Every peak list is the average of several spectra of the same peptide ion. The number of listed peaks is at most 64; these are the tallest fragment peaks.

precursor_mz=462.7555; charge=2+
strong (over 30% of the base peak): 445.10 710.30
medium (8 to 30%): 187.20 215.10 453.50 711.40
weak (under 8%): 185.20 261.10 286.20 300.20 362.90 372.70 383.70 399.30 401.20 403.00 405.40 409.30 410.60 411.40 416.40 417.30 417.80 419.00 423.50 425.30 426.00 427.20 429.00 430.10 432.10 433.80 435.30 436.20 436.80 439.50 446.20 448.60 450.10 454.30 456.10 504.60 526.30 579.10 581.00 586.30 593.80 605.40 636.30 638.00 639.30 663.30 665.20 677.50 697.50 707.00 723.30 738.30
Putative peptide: TIAIDYTK
How sure: 95%
Alternative assignments: none
Calculated monoisotopic mass: 923.4964 Da; Bonds covered: 3 of 7; Source protein: Very-long-chain 3-oxoacyl-CoA reductase (SPAC4G9.15, Q10245); Protein's organism: Schizosaccharomyces pombe; Order not shown by the fragments: T1-I2, D5-K8
Peak identities:
a2	187.20
b2	215.10
b3	286.20
precursor-H2O²⁺	453.50
y4	526.30
y5	639.30
y6	710.30
y6 iso1	711.40

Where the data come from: The biological material was derived from Schizosaccharomyces pombe. Ion dissociation was performed by CID. Fragments were measured at unit resolution, so match them within 0.5 m/z.